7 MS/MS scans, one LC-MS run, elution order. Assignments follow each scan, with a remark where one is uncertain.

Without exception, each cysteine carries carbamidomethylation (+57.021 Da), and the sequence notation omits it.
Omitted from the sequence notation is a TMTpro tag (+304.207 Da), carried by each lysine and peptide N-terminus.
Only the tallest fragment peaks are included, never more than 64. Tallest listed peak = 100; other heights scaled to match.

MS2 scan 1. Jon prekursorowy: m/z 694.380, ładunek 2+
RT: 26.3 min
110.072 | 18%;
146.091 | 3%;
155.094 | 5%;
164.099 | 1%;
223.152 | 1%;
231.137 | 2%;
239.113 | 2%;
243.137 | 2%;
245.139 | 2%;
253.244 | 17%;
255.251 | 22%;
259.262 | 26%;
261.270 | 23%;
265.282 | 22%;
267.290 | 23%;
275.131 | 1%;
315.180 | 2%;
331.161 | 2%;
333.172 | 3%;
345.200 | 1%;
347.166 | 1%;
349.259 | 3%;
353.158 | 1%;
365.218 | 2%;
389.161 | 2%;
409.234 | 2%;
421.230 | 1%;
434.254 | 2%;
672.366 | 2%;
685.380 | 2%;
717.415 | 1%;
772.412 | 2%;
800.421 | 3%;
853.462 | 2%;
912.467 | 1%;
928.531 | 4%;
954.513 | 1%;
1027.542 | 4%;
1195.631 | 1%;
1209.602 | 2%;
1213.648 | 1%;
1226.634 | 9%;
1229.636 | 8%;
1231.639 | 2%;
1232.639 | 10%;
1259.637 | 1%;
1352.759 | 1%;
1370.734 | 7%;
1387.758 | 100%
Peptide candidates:
1. ETHQQVVSR, 90%
Monoisotopic mass: 1386.7540 Da; Source protein: Na(+)/H(+) exchange regulatory cofactor NHE-RF (Slc9a3r1, G3GTH2); Precursor neutral mass: 1386.745 Da
Matched peaks: 110.072: immonium H | 434.254: b1 | 672.366: b3 | 685.380: precursor-H2O++ | 800.421: b4 | 853.462: y7 | 954.513: y8 | 1027.542: b6 | 1195.631: b8-H2O | 1213.648: b8 | 1387.758: precursor

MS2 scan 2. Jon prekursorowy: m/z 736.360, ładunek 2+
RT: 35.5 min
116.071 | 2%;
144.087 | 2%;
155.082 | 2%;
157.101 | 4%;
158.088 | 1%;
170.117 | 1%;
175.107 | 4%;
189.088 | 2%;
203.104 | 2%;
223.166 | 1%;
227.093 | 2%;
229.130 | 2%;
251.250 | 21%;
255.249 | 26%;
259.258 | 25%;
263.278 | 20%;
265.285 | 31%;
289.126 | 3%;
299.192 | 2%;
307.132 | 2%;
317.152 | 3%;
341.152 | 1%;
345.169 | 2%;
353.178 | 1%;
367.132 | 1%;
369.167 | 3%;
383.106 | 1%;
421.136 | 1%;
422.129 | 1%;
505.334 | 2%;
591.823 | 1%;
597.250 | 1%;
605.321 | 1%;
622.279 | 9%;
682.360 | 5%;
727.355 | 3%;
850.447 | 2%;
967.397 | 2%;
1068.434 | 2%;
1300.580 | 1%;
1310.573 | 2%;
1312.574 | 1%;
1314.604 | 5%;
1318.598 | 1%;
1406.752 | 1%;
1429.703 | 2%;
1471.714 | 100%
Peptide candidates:
1. VTTEDSGSSER, 90%
Monoisotopic mass: 1470.7123 Da; Precursor neutral mass: 1470.705 Da
Matched peaks: 505.334: b2 | 622.279: y6 | 727.355: precursor-H2O++ | 850.447: b5 | 967.397: y9 | 1068.434: y10 | 1471.714: precursor

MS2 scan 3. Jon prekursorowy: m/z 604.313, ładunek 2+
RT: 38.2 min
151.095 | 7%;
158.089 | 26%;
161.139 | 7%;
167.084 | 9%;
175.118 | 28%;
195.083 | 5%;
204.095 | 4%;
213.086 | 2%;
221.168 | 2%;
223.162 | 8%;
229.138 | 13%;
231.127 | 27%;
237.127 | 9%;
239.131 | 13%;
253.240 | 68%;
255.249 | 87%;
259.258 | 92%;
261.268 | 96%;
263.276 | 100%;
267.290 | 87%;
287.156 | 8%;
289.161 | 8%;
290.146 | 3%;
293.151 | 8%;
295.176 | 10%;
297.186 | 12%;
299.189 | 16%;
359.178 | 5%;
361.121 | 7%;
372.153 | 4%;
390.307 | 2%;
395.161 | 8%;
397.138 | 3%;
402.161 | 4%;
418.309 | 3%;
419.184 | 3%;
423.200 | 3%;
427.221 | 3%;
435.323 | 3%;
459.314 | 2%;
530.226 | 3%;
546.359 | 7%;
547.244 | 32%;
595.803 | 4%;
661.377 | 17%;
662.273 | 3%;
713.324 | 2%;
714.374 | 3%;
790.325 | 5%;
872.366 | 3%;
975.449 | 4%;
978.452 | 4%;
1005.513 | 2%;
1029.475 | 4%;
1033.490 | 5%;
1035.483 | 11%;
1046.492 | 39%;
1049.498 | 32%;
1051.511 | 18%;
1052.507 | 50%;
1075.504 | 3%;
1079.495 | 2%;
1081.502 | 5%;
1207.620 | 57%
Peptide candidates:
1. IQDQEDR, 90%
Monoisotopic mass: 1206.6165 Da; Precursor neutral mass: 1206.611 Da
Matched peaks: 158.089: y1-NH3 | 175.118: y1 | 290.146: y2 | 390.307: a1 | 402.161: y3-NH3 | 419.184: y3 | 530.226: y4-NH3 | 546.359: b2 | 547.244: y4 | 595.803: precursor-NH3++ | 661.377: b3 | 662.273: y5 | 790.325: y6 | 1005.513: a6 | 1033.490: b6 | 1207.620: precursor

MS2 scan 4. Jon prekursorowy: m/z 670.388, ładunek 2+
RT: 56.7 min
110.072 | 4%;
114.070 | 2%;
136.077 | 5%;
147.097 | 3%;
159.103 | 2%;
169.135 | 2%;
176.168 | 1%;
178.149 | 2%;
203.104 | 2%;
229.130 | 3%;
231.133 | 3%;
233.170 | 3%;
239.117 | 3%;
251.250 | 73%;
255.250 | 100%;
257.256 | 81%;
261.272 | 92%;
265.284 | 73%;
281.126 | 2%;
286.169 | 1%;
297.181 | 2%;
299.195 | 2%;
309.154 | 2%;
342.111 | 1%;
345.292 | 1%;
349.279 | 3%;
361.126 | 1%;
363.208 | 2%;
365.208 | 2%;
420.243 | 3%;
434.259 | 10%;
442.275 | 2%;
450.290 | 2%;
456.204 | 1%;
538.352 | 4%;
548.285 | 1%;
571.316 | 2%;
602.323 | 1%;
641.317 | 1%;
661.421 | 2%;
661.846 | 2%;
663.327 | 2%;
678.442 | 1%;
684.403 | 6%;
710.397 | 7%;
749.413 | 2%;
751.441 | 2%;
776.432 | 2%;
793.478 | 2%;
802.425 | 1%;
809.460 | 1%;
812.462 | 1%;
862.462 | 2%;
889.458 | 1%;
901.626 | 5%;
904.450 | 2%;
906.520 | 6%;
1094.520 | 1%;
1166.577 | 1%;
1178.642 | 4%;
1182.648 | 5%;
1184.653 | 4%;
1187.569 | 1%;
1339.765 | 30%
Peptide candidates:
1. EPVGDSK, 90%
Monoisotopic mass: 1338.7640 Da; Precursor neutral mass: 1338.761 Da
Matched peaks: 434.259: b1 | 538.352: y2 | 710.397: y4 | 802.425: b5 | 809.460: y5 | 889.458: b6 | 906.520: y6 | 1339.765: precursor

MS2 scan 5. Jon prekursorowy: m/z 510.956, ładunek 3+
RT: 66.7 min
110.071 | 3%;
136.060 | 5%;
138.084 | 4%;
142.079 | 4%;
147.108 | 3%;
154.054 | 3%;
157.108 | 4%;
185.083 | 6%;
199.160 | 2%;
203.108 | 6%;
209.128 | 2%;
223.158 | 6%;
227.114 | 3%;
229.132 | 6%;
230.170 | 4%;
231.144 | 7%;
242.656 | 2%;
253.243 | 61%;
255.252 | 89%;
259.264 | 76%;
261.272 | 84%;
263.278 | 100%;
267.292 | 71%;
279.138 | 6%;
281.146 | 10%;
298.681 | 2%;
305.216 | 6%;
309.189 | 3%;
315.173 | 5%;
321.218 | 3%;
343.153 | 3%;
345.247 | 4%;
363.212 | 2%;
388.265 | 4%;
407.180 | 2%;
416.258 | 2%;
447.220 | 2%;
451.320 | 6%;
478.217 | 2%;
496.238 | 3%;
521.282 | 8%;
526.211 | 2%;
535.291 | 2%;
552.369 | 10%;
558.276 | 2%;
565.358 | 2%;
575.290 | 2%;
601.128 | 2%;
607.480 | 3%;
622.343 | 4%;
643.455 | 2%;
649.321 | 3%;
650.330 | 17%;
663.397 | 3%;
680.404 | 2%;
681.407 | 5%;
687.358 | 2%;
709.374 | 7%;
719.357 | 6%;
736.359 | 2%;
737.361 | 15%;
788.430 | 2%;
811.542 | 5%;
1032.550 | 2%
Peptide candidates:
1. TDESIETK, 90%
Monoisotopic mass: 1529.8434 Da; Source protein: Succinate dehydrogenase assembly factor 2, mitochondrial (Sdhaf2, A0A8C2MKQ9); Precursor neutral mass: 1529.846 Da
Matched peaks: 305.216: cleaved tag | 451.320: y1 | 521.282: b2 | 552.369: y2 | 622.343: a3 | 650.330: b3 | 663.397: y3-H2O | 681.407: y3 | 719.357: b4-H2O | 737.361: b4

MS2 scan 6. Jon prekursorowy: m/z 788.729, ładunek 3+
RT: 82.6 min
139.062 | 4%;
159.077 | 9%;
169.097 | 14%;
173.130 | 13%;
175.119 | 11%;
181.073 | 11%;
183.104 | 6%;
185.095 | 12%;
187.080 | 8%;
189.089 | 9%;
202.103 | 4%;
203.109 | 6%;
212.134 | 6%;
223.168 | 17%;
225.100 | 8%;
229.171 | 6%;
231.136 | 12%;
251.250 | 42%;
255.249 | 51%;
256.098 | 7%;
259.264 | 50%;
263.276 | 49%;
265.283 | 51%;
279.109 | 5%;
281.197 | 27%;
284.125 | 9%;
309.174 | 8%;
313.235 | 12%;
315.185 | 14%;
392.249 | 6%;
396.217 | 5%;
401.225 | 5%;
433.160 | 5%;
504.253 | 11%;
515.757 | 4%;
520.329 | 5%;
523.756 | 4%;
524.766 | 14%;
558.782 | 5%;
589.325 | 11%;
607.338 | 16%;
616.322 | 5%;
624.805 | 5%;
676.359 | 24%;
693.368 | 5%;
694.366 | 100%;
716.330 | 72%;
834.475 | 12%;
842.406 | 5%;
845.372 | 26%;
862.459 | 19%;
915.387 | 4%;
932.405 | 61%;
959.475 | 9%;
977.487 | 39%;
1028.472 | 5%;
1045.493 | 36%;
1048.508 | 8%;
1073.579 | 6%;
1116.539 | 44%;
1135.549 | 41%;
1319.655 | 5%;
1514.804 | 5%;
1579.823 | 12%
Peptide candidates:
1. SQSSPADASIALSEPDQNSR, 99%
Monoisotopic mass: 2363.1526 Da; Precursor neutral mass: 2363.165 Da
Matched peaks: 159.077: AS internal | 169.097: PA internal | 175.119: y1 | 284.125: PAD internal | 392.249: b1 | 504.253: y4 | 589.325: b3-H2O | 607.338: b3 | 676.359: b4-H2O | 694.366: b4 | 716.330: y6 | 845.372: y7 | 862.459: b6 | 915.387: y8-NH3 | 932.405: y8 | 959.475: b7-H2O | 977.487: b7 | 1028.472: y9-NH3 | 1045.493: y9 | 1048.508: b8 | 1116.539: y10 | 1135.549: b9 | 1319.655: b11

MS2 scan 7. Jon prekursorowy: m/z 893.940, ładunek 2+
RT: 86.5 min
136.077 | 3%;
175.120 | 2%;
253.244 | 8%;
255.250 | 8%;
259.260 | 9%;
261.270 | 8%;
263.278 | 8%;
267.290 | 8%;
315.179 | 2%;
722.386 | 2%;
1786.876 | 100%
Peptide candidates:
1. TSEDAAADYVEGVR, 60%
Precursor neutral mass: 1785.865 Da
Matched peaks: 136.077: immonium Y | 175.120: y1 | 722.386: y6 | 1786.876: precursor

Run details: The sample was taken from Cricetulus griseus. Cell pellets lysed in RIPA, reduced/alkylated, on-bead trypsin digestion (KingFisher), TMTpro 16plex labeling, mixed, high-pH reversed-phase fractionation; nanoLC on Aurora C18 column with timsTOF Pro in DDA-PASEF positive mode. Experimental condition: run type: fraction series; strain: CHO-K1 GS; material: cells; extract: tryptic peptides, high pH reversed-phase fraction; fraction: fraction 1. Digestion of the proteins employed trypsin. Which instrument? timsTOF Pro.